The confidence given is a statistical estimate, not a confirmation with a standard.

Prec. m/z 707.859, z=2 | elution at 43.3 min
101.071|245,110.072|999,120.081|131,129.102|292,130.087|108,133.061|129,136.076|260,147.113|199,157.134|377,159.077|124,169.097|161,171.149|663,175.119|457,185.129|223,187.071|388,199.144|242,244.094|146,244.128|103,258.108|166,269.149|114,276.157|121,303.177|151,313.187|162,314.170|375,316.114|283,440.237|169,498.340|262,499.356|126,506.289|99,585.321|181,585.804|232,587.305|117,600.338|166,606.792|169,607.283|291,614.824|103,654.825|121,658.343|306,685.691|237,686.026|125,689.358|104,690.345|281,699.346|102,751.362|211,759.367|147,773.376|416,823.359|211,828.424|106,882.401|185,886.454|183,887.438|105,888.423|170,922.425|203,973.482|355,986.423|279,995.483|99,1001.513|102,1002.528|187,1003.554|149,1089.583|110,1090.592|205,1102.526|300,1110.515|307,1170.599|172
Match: ALQESIDAFHQR (prob. 99%)
Matched intensity: 37% | Cleavages seen: 10 of 11 | Taxon: Mus musculus
Fragment annotation: 110.072 immonium H, 175.119 y1, 773.376 y6, 157.134 a2, 973.482 y8, 658.343 y5, 1102.526 y9, 607.283 y10-NH3^2, 101.071 immonium Q, 185.129 b2, 886.454 y7, 606.792 y10-H2O^2, 440.237 y3, 313.187 b3, 303.177 y2, 120.081 immonium F, 587.305 y4, 699.346 parent-NH3^2

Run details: The sample was prepared from Mus musculus. Conditions of this sample: strain: C57BL/6; material: jejunum enterocytes. enzyme=trypsin. Fragmentation | HCD.